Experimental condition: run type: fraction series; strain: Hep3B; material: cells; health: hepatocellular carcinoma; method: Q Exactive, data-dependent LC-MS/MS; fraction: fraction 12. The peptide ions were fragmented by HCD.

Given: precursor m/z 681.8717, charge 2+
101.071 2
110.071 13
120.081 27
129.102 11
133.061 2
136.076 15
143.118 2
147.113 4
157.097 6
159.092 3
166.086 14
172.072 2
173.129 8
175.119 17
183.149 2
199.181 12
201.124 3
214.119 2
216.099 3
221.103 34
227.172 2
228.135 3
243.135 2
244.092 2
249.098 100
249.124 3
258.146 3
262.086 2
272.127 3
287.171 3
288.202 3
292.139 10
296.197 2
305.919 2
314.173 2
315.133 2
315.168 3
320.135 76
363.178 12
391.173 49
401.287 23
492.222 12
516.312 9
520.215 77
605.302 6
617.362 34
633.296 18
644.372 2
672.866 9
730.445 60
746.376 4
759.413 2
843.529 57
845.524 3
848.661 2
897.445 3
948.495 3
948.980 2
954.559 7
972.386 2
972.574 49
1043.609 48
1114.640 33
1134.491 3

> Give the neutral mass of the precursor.
In daltons, 1361.729, from (m/z − 1.00728) × 2.

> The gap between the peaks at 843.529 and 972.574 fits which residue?
Gap: 129.045 | Match: glutamate (E) | Residue mass: 129.043

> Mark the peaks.
249.098 b2; 520.215 b5; 320.135 b3; 730.445 y6; 843.529 y7; 391.173 b4; 972.574 y8; 1043.609 y9; 221.103 a2; 617.362 y5; 1114.640 y10; 401.287 y3; 633.296 b6; 175.119 y1; 110.071 imm H; 363.178 a4; 492.222 a5; 292.139 a3; 672.866 precursor-H2O^2; 516.312 y4; 954.559 y8-H2O; 605.302 a6; 746.376 b7; 288.202 y2; 101.071 imm Q; 243.135 int EI; 314.173 int AEI

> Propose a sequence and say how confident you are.
[Gln->pyro-Glu]-QHAAEIITDLLR (99%)